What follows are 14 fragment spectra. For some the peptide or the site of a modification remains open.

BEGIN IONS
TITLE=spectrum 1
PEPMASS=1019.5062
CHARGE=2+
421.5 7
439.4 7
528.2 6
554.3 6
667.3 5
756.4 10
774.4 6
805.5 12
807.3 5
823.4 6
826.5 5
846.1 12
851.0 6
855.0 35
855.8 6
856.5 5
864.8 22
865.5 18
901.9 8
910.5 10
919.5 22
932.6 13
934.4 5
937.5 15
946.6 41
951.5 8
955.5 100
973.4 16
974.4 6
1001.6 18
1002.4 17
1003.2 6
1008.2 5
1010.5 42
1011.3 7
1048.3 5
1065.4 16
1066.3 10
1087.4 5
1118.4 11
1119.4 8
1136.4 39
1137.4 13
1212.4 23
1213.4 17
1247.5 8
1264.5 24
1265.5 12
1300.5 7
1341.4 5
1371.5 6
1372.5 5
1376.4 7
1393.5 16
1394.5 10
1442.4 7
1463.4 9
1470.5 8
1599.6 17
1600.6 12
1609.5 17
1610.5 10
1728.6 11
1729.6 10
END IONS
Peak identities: [(667.3, "y5"), (823.4, "y6 +R"), (951.5, "y7 +Q"), (1065.4, "y8 +N"), (1136.4, "y9 +A"), (1264.5, "y10 +K"), (1393.5, "y11 +E"), (1609.5, "y13 +SE"), (805.5, "y13^2"), (855.0, "y14^2 +V"), (919.5, "y15^2 +E"), (774.4, "b7"), (973.4, "b9 +KA"), (1087.4, "b10 +N"), (1371.5, "b12 +QR"), (1470.5, "b13 +V"), (1599.6, "b14 +E"), (1728.6, "b15 +E"), (864.8, "b15^2"), (946.6, "b16^2 +Y"), (934.4, "y7-NH3"), (1048.3, "y8-NH3"), (1118.4, "y9-H2O"), (1247.5, "y10-NH3"), (1376.4, "y11-NH3"), (756.4, "b7-H2O"), (1010.5, "prec-H2O^2"), (974.4, "b9 isotope"), (1066.3, "y8 isotope"), (1137.4, "y9 isotope"), (1265.5, "y10 isotope"), (1372.5, "b12 isotope"), (1394.5, "y11 isotope"), (1600.6, "b14 isotope"), (1610.5, "y13 isotope"), (1729.6, "b15 isotope")]
Matches:
1) SLEVSEEKANQRVEEYK | 0.99
Chemical formula: C86H140N24O33

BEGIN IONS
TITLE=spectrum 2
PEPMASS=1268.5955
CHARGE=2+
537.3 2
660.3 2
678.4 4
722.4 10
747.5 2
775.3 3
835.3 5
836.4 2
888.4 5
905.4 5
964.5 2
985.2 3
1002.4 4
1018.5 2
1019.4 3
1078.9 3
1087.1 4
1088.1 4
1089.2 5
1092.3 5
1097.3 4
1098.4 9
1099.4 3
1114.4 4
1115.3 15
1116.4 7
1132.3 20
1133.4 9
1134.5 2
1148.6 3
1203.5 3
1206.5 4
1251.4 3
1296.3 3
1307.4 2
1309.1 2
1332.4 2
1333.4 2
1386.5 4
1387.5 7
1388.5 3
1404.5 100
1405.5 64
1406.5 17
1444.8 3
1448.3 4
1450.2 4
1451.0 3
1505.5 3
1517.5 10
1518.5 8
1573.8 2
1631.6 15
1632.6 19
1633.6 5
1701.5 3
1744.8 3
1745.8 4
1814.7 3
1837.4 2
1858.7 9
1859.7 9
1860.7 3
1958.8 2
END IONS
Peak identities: [(835.3, "y9"), (1092.3, "y12 +GAE"), (1206.5, "y13 +N"), (1307.4, "y14 +T"), (1404.5, "y15 +P"), (1517.5, "y16 +I"), (1631.6, "y17 +N"), (1744.8, "y18 +I"), (1858.7, "y19 +N"), (1019.4, "b10"), (1132.3, "b11 +I"), (1701.5, "b17"), (1814.7, "b18 +I"), (1386.5, "y15-H2O"), (1387.5, "y15-NH3"), (1114.4, "b11-H2O"), (1115.3, "b11-NH3"), (836.4, "y9 isotope"), (1116.4, "b11-NH3 isotope"), (1133.4, "b11 isotope"), (1388.5, "y15-NH3 isotope"), (1405.5, "y15 isotope"), (1518.5, "y16 isotope"), (1632.6, "y17 isotope"), (1859.7, "y19 isotope")]
Matches:
1) GSDC[Methylthio]GIVNINIPTNGAEIGGAFGGEK | 0.90
Chemical formula: C106H170N30O38S2
Protein: aldehyde dehydrogenase (NAD(+)) (BEMITA_LOCUS9541, A0A9P0C9D1)

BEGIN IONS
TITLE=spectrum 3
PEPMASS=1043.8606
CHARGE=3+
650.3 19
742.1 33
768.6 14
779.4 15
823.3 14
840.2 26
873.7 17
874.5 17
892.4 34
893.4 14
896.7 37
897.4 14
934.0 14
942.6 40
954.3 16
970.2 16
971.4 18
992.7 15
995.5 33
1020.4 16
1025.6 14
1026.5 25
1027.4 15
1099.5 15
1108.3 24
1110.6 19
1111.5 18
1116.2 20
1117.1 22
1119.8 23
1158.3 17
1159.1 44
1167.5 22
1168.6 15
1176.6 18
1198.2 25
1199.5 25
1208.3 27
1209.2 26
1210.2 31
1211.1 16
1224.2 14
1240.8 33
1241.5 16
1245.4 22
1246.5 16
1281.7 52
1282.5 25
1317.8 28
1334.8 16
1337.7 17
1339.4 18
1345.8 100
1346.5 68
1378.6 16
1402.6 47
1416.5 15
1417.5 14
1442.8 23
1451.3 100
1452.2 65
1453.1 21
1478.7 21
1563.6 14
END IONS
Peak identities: [(650.3, "y6"), (779.4, "y7 +E"), (892.4, "y8 +I"), (768.6, "y14^2"), (942.6, "y17^2 +HPN"), (1108.3, "y20^2 +ETT"), (1208.3, "y22^2 +VT"), (1281.7, "y23^2 +F"), (1345.8, "y25^2 +GA"), (1402.6, "y26^2 +L"), (1119.8, "b22^2"), (1176.6, "b23^2 +I"), (1240.8, "b24^2 +E"), (1334.8, "b26^2 +GM"), (1378.6, "b27^2 +S"), (1110.6, "b22-H2O^2"), (897.4, "b10-H2O or y25^3"), (1026.5, "b20^2 or b11-H2O"), (1442.8, "b28^2 or y27-H2O^2"), (893.4, "y8 isotope")]
Matches:
1) GVAVLGAFVTETTHPNPVFNSVIEGMSEAR | 0.99
Chemical formula: C138H217N37O44S
Protein: Carbonic anhydrase (BEMITA_LOCUS2724, A0A9P0A359)

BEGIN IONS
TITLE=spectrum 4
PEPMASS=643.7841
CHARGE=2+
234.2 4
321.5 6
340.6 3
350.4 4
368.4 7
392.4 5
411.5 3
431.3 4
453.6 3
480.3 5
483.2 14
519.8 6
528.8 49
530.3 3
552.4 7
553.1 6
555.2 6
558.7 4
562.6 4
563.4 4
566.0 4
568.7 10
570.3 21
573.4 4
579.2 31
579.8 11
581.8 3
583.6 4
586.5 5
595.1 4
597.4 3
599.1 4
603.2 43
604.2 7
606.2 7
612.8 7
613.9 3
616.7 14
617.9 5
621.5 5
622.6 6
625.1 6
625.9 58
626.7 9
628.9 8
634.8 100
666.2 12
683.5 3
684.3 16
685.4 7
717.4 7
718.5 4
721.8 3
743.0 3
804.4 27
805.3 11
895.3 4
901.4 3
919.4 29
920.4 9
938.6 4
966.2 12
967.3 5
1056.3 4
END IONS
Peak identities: [(234.2, "y2 +SK"), (603.2, "y6"), (717.4, "y7 +N"), (804.4, "y8 +S"), (919.4, "y9 +D"), (528.8, "y10^2 +H"), (579.2, "y11^2 +T"), (483.2, "b4"), (570.3, "b5 +S"), (684.3, "b6 +N"), (901.4, "y9-H2O"), (552.4, "b5-H2O"), (666.2, "b6-H2O"), (634.8, "prec-H2O^2"), (604.2, "y6 isotope"), (685.4, "b6 isotope"), (718.5, "y7 isotope"), (805.3, "y8 isotope"), (920.4, "y9 isotope")]
Matches:
1) [Acetyl]-STHDSNPNASSK | 0.99
Chemical formula: C50H79N17O23
Protein: Adenosylhomocysteinase (BEMITA_LOCUS3347, A0A9P0G340)

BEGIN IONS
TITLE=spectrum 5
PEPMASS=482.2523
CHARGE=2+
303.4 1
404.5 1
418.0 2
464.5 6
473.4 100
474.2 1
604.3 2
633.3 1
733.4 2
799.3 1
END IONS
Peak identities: [(418.0, "y7^2"), (799.3, "b7-H2O"), (473.4, "prec-H2O^2")]
Matches:
1) ETESIKEK | 0.99
Chemical formula: C40H70N10O17
Protein: Large ribosomal subunit protein bL32m (BEMITA_LOCUS8337, A0A9P0ADL6)

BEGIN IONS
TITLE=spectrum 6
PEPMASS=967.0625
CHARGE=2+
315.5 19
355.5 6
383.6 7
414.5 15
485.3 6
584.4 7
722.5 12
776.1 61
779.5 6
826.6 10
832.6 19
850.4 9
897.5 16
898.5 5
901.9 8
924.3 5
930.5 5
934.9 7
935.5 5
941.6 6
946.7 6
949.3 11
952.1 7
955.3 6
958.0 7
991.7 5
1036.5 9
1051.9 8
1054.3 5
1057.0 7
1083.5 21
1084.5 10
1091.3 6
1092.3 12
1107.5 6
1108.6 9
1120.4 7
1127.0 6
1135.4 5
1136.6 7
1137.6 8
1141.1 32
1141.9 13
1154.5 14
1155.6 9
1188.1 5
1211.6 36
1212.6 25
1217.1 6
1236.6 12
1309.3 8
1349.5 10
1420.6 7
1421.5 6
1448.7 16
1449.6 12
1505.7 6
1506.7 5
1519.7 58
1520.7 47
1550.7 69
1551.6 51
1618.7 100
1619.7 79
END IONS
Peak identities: [(485.3, "y5"), (584.4, "y6 +V"), (826.6, "y8 +EL"), (897.5, "y9 +A"), (1083.5, "y10 +W"), (1154.5, "y11 +A"), (1211.6, "y12 +G"), (1550.7, "y15 +PEL"), (776.1, "y15^2"), (832.6, "y16^2 +L"), (722.5, "b7"), (779.5, "b8 +G"), (850.4, "b9 +A"), (1036.5, "b10 +W"), (1107.5, "b11 +A"), (1236.6, "b12 +E"), (1349.5, "b13 +L"), (1448.7, "b14 +V"), (1519.7, "b15 +A"), (1618.7, "b16 +V"), (1136.6, "y11-H2O"), (1137.6, "y11-NH3"), (1420.6, "a14"), (958.0, "prec-H2O^2"), (898.5, "y9 isotope"), (1084.5, "y10 isotope"), (1155.6, "y11 isotope"), (1212.6, "y12 isotope"), (1449.6, "b14 isotope"), (1520.7, "b15 isotope"), (1551.6, "y15 isotope"), (1619.7, "b16 isotope")]
Matches:
1) VVALPELGAWAELVAVPAK | 0.99
Chemical formula: C92H149N21O24
Protein: Enoyl reductase (ER) domain-containing protein (BEMITA_LOCUS11031, A0A9P0F530)

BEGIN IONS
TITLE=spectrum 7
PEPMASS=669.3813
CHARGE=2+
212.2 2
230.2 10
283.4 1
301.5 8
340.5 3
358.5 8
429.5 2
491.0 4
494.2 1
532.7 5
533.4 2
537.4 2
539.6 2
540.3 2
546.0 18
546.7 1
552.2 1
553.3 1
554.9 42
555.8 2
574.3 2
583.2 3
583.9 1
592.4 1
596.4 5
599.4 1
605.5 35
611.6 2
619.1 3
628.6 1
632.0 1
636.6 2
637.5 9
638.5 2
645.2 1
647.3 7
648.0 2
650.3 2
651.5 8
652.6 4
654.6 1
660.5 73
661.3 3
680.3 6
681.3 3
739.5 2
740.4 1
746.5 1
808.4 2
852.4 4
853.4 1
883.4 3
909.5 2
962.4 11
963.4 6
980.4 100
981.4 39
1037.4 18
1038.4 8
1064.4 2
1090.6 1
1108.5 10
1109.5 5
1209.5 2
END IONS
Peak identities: [(883.4, "y8"), (980.4, "y9 +P"), (491.0, "y9^2"), (1108.5, "y10 +K"), (554.9, "y10^2"), (619.1, "y11^2 +K"), (230.2, "b2 +TK"), (358.5, "b3 +K"), (909.5, "b8"), (1037.4, "b9 +K"), (596.4, "b11^2 +PG"), (574.3, "y5-H2O"), (808.4, "y7-H2O"), (962.4, "y9-H2O"), (546.0, "y10-H2O^2"), (660.5, "prec-H2O^2"), (981.4, "y9 isotope"), (1038.4, "b9 isotope"), (1109.5, "y10 isotope")]
Matches:
1) TKKPGSFYKPGK | 0.99
Chemical formula: C63H100N16O16
Protein: Large ribosomal subunit protein eL28 (BEMITA_LOCUS6747, A0A9P0AAR6)

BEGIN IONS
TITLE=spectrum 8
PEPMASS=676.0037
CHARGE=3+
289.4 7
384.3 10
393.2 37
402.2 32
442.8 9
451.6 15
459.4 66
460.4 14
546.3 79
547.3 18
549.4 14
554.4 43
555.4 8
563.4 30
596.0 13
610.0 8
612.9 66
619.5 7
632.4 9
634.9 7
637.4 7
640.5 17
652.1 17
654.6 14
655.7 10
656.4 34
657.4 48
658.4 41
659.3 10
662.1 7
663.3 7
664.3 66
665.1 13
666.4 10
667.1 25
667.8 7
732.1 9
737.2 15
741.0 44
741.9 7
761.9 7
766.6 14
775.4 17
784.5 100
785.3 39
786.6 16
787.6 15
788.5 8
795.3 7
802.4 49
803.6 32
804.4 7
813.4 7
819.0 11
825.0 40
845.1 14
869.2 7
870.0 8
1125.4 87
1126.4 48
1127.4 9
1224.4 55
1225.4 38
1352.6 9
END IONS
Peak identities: [(402.2, "y3 +LNR"), (459.4, "y4 +G"), (546.3, "y5 +S"), (802.4, "y7 +QQ"), (663.3, "y12^2"), (442.8, "y12^3"), (737.2, "y13^2 +F"), (845.1, "y15^2 +DT"), (554.4, "b5"), (1125.4, "b10"), (563.4, "b10^2"), (1224.4, "b11 +V"), (612.9, "b11^2"), (1352.6, "b12 +Q"), (741.0, "b13^2 +Q"), (784.5, "b14^2 +S"), (384.3, "y3-H2O"), (732.1, "b13-H2O^2"), (775.4, "b14-H2O^2"), (460.4, "y4 isotope"), (547.3, "y5 isotope"), (555.4, "b5 isotope"), (803.6, "y7 isotope"), (1126.4, "b10 isotope"), (1225.4, "b11 isotope")]
Matches:
1) [Gln->pyro-Glu]-QLIDTFEHSAVQQSGLNR | 0.99
Chemical formula: C87H136N26O30
Protein: Uncharacterized protein (BEMITA_LOCUS6367, A0A9P0CBI9)

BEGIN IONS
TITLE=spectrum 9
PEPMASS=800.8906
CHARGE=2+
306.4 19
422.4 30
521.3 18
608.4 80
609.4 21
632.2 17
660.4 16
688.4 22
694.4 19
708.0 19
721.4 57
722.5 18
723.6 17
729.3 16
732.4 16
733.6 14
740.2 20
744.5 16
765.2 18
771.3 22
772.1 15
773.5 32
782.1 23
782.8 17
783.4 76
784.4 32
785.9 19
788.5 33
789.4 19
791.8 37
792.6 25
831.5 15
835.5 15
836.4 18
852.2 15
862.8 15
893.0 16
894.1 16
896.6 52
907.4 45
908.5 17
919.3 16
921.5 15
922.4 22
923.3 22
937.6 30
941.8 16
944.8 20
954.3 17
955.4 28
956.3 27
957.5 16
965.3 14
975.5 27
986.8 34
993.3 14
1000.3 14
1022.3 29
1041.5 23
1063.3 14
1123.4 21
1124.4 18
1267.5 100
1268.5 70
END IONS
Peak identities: [(422.4, "y3 +FQK"), (521.3, "y4 +V"), (608.4, "y5 +S"), (721.4, "y6 +I"), (907.4, "y7 +W"), (1022.3, "y8 +D"), (1123.4, "y9 +T"), (1267.5, "y11 +GS"), (708.0, "y12^2 +F"), (694.4, "b6"), (993.3, "b8 +WI"), (975.5, "b8-H2O"), (791.8, "prec-H2O^2"), (609.4, "y5 isotope"), (722.5, "y6 isotope"), (908.5, "y7 isotope"), (1124.4, "y9 isotope"), (1268.5, "y11 isotope")]
Matches:
1) WFGSTDWISVFQK | 0.99
Chemical formula: C78H105N17O20
Protein: cAMP-dependent protein kinase (BEMITA_LOCUS9371, A0A9P0AFK6)

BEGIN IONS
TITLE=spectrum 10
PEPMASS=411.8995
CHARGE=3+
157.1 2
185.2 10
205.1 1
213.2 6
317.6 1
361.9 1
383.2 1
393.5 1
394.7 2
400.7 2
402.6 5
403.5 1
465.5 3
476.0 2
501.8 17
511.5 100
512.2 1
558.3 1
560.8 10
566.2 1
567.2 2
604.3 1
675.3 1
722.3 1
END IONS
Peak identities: [(476.0, "y9^2"), (511.5, "y10^2 +A"), (560.8, "y11^2 +V"), (213.2, "b2 +LV"), (465.5, "b9^2"), (185.2, "a2")]
Matches:
1) LVAADAYKPTGK | 0.90
Chemical formula: C56H92N14O17

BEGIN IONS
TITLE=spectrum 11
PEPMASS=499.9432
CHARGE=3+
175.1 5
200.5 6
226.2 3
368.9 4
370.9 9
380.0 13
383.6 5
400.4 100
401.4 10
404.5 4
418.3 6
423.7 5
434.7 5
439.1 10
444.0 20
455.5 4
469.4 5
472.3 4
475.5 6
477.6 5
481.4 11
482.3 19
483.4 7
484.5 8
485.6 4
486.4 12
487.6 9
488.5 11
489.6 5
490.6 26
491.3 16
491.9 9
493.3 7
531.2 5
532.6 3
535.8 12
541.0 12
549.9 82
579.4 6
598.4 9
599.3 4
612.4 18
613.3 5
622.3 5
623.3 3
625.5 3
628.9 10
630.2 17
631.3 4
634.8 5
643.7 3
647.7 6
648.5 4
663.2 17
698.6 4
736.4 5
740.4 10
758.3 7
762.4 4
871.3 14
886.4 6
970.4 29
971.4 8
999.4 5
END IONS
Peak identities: [(175.1, "y1 +R"), (400.4, "y3 +PQ"), (612.4, "y5 +LV"), (740.4, "y6 +Q"), (484.5, "y8^2 +VQ"), (531.2, "b4"), (630.2, "b5 +V"), (758.3, "b6 +Q"), (380.0, "b6^2"), (886.4, "b7 +Q"), (444.0, "b7^2"), (999.4, "b8 +L"), (549.9, "b9^2 +V"), (598.4, "b10^2 +P"), (481.4, "y4-H2O"), (482.3, "y4-NH3"), (491.3, "b8-H2O^2"), (541.0, "b9-H2O^2"), (370.9, "y6^2 or b6-H2O^2"), (401.4, "y3 isotope"), (483.4, "y4-NH3 isotope"), (631.3, "b5 isotope")]
Matches:
1) KWSEVQQLVPQR | 0.99
Chemical formula: C67H108N20O19
Protein: Alpha-actinin, sarcomeric (BEMITA_LOCUS5431, A0A9P0A885)

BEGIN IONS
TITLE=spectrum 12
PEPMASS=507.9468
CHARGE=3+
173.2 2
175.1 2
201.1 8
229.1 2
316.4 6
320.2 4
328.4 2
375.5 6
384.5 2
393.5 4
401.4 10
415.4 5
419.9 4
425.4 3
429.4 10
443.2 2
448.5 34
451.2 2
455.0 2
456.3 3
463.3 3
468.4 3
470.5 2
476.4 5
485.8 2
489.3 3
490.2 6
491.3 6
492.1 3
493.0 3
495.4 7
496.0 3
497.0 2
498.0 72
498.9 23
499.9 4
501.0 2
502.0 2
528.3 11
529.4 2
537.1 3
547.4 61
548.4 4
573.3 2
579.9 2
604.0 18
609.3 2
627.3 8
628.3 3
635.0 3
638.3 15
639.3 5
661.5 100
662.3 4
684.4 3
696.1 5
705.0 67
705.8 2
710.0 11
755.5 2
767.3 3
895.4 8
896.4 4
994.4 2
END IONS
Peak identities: [(638.3, "y6"), (767.3, "y7 +E"), (419.9, "y8^2 +A"), (895.4, "y9 +G"), (448.5, "y9^2"), (994.4, "y10 +V"), (498.0, "y10^2"), (547.4, "y11^2 +V"), (604.0, "y12^2 +I"), (661.5, "y13^2 +D"), (705.0, "y14^2 +S"), (429.4, "b4"), (528.3, "b5 +V"), (627.3, "b6 +V"), (684.4, "b7 +G"), (755.5, "b8 +A"), (173.2, "a2"), (529.4, "b5 isotope"), (628.3, "b6 isotope"), (639.3, "y6 isotope"), (896.4, "y9 isotope")]
Matches:
1) ISDIVVGAEPHVSAK | 0.99
Chemical formula: C67H112N18O22
Protein: Dystonin (BEMITA_LOCUS4293, A0A9P0A7J0)

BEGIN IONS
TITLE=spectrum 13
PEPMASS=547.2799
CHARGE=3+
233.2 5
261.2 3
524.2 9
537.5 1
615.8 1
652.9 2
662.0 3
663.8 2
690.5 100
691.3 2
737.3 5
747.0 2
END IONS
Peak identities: [(690.5, "y13^2"), (261.2, "b2 +FI"), (233.2, "a2")]
Matches:
1) FIGPSPHVVQQMGDK | 0.60

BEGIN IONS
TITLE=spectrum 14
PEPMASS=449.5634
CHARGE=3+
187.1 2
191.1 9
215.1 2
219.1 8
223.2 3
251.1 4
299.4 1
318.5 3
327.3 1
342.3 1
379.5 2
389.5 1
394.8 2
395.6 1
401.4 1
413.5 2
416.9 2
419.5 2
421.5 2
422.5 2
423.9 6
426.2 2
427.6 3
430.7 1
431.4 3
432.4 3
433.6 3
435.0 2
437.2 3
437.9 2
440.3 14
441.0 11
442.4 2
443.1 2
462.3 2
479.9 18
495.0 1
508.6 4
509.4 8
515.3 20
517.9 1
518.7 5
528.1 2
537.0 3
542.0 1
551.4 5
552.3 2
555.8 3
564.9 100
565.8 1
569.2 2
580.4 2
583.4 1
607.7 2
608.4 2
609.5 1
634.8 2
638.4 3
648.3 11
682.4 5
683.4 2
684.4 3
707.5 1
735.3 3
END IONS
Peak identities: [(431.4, "y7^2"), (479.9, "y8^2 +P"), (515.3, "y9^2 +A"), (564.9, "y10^2 +V"), (638.4, "y11^2 +F"), (219.1, "b2 +AF"), (191.1, "a2")]
Matches:
1) AFVAPEADYVHK | 0.90
Chemical formula: C63H91N15O18
Protein: MAGUK p55 subfamily member 6 (BEMITA_LOCUS8688, A0A9P0ABZ0)

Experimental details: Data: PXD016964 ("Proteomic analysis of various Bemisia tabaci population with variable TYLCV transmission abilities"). Organism: Bemisia tabaci. Sample conditions: material: whole adult insects; medium: cotton seedlings. Proteins were digested with trypsin. Spectrometer: LTQ Orbitrap Velos. Fragment masses are of low resolution, good to about 0.5 m/z.